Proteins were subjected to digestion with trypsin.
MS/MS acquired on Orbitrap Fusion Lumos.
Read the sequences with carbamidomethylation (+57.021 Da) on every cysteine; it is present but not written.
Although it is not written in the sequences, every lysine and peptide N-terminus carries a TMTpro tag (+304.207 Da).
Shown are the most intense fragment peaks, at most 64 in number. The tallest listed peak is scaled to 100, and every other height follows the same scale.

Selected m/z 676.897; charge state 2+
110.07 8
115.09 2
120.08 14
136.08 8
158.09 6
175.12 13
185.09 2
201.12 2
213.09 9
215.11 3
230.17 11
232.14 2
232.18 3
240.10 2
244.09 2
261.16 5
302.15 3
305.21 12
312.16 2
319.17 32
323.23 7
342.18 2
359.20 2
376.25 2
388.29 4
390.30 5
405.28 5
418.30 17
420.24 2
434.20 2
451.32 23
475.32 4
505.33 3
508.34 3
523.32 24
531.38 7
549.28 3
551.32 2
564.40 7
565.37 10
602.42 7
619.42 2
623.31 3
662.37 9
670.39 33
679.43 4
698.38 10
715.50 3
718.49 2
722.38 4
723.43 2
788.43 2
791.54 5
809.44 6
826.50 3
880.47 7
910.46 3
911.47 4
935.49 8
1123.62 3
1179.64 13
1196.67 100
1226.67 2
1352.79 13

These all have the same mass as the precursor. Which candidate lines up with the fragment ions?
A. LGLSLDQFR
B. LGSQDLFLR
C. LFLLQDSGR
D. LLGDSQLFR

Selected: C, LFLLQDSGR.

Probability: 99%
Peak annotations:
120.08: imm F
158.09: y1-NH3
175.12: y1
215.11: y2-NH3
232.14: y2
302.15: y3-NH3
305.21: tag ion
319.17: y3
390.30: a1
418.30: b1
434.20: y4
565.37: b2
788.43: y7
791.54: b4
935.49: y8
1352.79: p